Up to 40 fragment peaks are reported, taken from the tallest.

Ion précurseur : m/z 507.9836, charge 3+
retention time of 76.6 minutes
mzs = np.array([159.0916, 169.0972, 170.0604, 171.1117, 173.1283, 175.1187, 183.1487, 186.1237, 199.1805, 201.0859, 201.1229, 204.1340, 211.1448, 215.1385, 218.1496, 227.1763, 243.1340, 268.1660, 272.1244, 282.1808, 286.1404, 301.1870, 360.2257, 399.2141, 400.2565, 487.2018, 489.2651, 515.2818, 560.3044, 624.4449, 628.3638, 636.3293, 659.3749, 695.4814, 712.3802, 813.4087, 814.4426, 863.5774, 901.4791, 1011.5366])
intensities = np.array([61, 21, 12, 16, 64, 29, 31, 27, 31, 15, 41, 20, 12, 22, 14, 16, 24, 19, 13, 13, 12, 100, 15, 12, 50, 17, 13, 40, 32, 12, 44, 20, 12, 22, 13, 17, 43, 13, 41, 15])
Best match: LIVK[Carbamidomethyl]IAPAVAEAAAK [65%] or [Carbamidomethyl]-LIVKIAPAVAEAAAK [5%]
Same sequence; the site is what is uncertain.
Peak assignments under the best match: 199.1805 [a2], 201.1229 [y2-NH3], 218.1496 [y2], 227.1763 [b2], 268.1660 [PAV internal], 272.1244 [AEA internal], 282.1808 [IAP internal], 360.2257 [y4], 489.2651 [y5], 560.3044 [y6], 624.4449 [b5], 659.3749 [y7], 695.4814 [b6], 863.5774 [b8]

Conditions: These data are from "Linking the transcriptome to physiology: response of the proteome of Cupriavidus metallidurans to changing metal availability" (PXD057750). Sampled organism(s): Cupriavidus metallidurans CH34. Recorded for this sample: medium: Tris-buffered mineral salt medium with sodium gluconate. The digest was prepared with trypsin. The peptide ions were fragmented by HCD; the mass spectrometer was Orbitrap Exploris 480.